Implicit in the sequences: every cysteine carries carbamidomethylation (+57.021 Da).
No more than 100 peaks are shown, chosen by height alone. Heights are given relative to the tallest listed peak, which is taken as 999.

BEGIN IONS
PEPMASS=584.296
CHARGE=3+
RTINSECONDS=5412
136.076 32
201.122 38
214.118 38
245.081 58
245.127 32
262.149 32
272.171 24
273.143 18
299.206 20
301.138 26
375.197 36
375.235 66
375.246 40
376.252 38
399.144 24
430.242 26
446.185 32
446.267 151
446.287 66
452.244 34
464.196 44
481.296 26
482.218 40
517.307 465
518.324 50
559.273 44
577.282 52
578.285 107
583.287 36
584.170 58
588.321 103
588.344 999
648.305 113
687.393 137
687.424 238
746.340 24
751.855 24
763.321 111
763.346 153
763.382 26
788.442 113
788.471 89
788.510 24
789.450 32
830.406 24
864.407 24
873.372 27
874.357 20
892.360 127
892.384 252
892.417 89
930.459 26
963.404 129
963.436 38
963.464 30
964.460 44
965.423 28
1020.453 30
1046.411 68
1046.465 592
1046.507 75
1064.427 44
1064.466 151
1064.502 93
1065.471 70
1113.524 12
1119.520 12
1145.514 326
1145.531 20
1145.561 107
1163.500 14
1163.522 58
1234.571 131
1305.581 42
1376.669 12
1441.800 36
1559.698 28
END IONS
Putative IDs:
1) HYYLADEATVAAAISR: 0.99
Modified residues: none
Elemental formula: C78H119N21O25
Monoisotopic mass: 1749.8686 Da
Protein: Phosphoglycerate mutase (D915_009852, A0A4E0QVE2)
Position in protein: 233-248
Fragment ions:
m/z 136.076: immonium Y
m/z 201.122: TV internal
m/z 214.118: AAA internal
m/z 245.127: y2-NH3
m/z 262.149: y2
m/z 375.235: y3
m/z 446.185: b3-H2O
m/z 446.267: y4
m/z 464.196: b3
m/z 482.218: b8++
m/z 517.307: y5
m/z 559.273: b4-H2O
m/z 577.282: b4
m/z 578.285: prec-H2O+++
m/z 588.344: y6
m/z 648.305: b5
m/z 687.424: y7
m/z 763.346: b6
m/z 788.471: y8
m/z 874.357: b7-H2O
m/z 892.384: b7
m/z 963.436: b8
m/z 1046.465: b9-H2O
m/z 1064.466: b9
m/z 1065.471: b9 M+1
m/z 1145.531: b10-H2O
m/z 1163.522: b10
m/z 1234.571: b11
m/z 1376.669: b13

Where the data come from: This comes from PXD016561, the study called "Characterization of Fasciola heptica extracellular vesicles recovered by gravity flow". Taxonomy: Fasciola hepatica. Sample conditions: material: extracellular vesicles from excretory-secretory products; time: adult stage, 5 h culture; extract: gravity flow dialysis isolation. The proteins had been digested by trypsin.